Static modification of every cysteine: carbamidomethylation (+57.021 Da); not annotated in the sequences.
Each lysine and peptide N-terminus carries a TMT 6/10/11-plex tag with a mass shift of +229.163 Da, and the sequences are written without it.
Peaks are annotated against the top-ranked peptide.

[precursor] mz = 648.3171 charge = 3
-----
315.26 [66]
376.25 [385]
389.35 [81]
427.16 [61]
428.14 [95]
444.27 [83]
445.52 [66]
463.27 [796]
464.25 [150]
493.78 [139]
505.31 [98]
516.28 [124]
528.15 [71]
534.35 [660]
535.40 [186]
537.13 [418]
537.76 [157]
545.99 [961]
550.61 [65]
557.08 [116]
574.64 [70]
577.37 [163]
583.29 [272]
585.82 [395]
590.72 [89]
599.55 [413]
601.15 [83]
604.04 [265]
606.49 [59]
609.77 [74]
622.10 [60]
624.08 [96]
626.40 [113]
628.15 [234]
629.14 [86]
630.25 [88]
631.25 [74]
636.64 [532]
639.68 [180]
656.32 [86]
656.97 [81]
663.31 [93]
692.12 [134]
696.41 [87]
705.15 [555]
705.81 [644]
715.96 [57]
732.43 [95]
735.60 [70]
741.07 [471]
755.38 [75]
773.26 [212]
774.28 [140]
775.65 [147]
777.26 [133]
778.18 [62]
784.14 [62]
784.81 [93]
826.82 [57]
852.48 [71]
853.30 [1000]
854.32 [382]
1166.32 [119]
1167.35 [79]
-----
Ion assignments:
y1: 376.25
y2: 463.27
y3: 534.35
y4: 663.31
y5: 777.26
y5++: 389.35
y8++: 545.99
b5: 853.30
b8: 1166.32
b10++: 705.15
b11++: 741.07
b12++: 784.81
y3-H2O: 516.28
b4-H3PO4: 626.40
b5-H3PO4: 755.38
b6-H3PO4: 852.48
b8-H2O++: 574.64
b10-H3PO4++: 656.32
b11-H3PO4++: 692.12
b12-H3PO4++: 735.60
b10-H2O++ or a4: 696.41
y2 13C: 464.25
y3 13C: 535.40
y5 13C: 778.18
b5 13C: 854.32
b8 13C: 1167.35
Interpretation: VES[Phospho]VEPSENEASK
Posterior probability: 85%
Next best: VESVEPS[Phospho]ENEASK (confidence 15%)
The site of the modification is ambiguous.
Molecular formula: C73[13C]8H134N17[15N]2O33P
Theoretical neutral mass: 1941.9338 Da
Precursor error: -2.2 ppm
Share of listed intensity explained: 54%
Bond coverage: 6 of 12
From protein: Pinin (PNN, Q9H307)
Location: 411-423
Measured neutral mass: 1941.929 Da
Stretches of unproven order: V1-E5, P6-E8

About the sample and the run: Source organism: Homo sapiens. Sample conditions: strain: HEK293T; material: cells; extract: phosphopeptide enrichment (Fe-NTA); fraction: 1. Digestion of the proteins employed trypsin. MS instrument: Orbitrap Fusion Lumos | fragmentation: CID. Fragment m/z values are accurate only to about 0.5.